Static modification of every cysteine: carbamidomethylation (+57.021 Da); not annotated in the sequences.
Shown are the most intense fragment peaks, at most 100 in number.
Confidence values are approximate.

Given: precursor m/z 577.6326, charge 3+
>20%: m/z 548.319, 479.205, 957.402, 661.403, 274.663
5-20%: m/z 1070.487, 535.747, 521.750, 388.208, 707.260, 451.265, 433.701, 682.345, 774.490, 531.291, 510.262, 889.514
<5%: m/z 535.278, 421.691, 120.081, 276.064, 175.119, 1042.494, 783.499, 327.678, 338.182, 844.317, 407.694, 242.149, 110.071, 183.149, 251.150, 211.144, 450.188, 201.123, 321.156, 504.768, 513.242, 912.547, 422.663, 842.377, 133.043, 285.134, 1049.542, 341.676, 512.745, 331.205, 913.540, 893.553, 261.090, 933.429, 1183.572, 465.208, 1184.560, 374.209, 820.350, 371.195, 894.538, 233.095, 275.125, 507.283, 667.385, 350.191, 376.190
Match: IHHFFCDILPLYR
How sure: firm, 99%
Modified residues: only the fixed ones
Error: -0.2 ppm
Backbone bonds with an ion: 11 of 12
Order taken from the database: I1-H2
Fragment ions: imm. H (110.071), imm. F (120.081), imm. C(cam) (133.043), y1 (175.119), internal LP-CO (183.149), internal LP (211.144), b2 (251.150), y4++ (274.663), internal HH (275.125), internal CD (276.064), internal HF (285.134), y2-NH3 (321.156), y5++ (331.205), y2 (338.182), b5++ (341.676), internal PLY (374.209), b3 (388.208), b6++ (421.691), y3 (451.265), b7++ (479.205), a4 (507.283), y4-NH3 (531.291), b4 (535.278), b8++ (535.747), y4 (548.319), y5 (661.403), b5 (682.345), y6 (774.490), b6 (842.377), y7 (889.514), b7 (957.402), a8 (1042.494), y8 (1049.542), b8 (1070.487), b9 (1183.572)

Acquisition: Experimental condition: run type: standard. Which fragmentation method? HCD. No biological sample was used; the peptides were synthesised.